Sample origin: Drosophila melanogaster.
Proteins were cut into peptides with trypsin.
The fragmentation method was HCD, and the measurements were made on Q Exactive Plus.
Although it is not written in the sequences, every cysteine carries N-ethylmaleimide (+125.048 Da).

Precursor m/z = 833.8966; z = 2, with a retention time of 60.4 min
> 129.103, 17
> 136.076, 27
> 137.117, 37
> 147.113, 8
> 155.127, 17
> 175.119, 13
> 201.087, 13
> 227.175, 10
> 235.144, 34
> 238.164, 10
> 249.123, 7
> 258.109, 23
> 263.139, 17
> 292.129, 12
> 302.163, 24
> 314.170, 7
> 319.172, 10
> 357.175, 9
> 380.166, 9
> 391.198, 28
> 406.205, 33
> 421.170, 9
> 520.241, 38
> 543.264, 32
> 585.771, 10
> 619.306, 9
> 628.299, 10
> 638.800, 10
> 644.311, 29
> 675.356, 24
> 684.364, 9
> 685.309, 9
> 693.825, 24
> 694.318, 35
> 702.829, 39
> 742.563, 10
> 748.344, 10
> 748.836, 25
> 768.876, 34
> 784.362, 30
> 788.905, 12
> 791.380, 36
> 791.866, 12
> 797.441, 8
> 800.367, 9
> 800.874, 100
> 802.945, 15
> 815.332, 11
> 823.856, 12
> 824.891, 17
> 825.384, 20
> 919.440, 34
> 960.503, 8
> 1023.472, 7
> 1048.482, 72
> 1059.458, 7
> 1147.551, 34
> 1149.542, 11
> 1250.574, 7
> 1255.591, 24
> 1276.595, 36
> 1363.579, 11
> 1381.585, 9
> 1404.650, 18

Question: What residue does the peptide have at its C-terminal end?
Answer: The residue is arginine (R).

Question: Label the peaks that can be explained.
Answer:
y1 +R 175.119
y3 +SG 319.172
y4 +S 406.205
y5 +H 543.264
y6 +T 644.311
y7 +F 791.380
y8 +Q 919.440
y9 +E 1048.482
y10 +V 1147.551
y11 +E 1276.595
y11++ 638.800
y12 +Q 1404.650
y12++ 702.829
y13++ +Y 784.362
b2 +VY 263.139
b3 +Q 391.198
b4 +E 520.241
b5 +V 619.306
b8 +EQF 1023.472
y12-H2O++ 693.825
y12-NH3++ 694.318
a2 235.144
p-H2O++ 824.891
p-NH3++ 825.384
int. FT 249.123
int. QE 258.109
int. YQ 292.129
int. QEV 357.175
int. YQE 421.170
Y immonium 136.076

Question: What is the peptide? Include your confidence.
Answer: VYQEVEQFTHSSGR, confident, 99%

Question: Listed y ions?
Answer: y1, y3, y4, y5, y6, y7, y8, y9, y10, y11, y12 and y13.